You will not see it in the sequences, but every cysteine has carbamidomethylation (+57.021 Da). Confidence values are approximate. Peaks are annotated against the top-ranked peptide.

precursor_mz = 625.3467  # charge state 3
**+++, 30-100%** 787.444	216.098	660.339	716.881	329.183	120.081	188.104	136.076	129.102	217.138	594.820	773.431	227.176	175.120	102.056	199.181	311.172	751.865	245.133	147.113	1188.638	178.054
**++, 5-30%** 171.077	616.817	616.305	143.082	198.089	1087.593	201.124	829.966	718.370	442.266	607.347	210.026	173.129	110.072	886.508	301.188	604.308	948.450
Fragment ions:
mz,ion
787.444,b7
216.098,b2
660.339,y12(2+)
716.881,y13(2+)
329.183,b3
188.104,a2
217.138,internal IM-28
594.820,y11(2+)
773.431,y14(2+)
227.176,internal LI
175.120,y1
199.181,internal LI-28
311.172,b3-18
245.133,internal IM
1188.638,y11
198.089,b2-18
1087.593,b10
829.966,y15(2+)
442.266,b4
886.508,y8
301.188,a3
Top hit: NTLIIMTSNVGADQIKR (prob. 99%)
PTMs: none | Calculated monoisotopic mass: 1873.0091 Da | Precursor error: +4.9 ppm | Intensity explained: 63% | Backbone bonds with an ion: 9 of 16 | From protein: ATP-dependent protease ATP-binding subunit ClpC (clpC, A0ABT6T926) | Measured neutral mass: 1873.018 Da

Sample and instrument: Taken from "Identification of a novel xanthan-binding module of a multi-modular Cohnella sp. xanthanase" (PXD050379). Organism: Cohnella sp. Experimental condition: strain: 56 VKM B-36720; genome: JAZDQE000000000; material: culture supernatant (secretome); extract: in-gel tryptic digest. enzyme=trypsin. Run on Q Exactive HF, fragmented with HCD.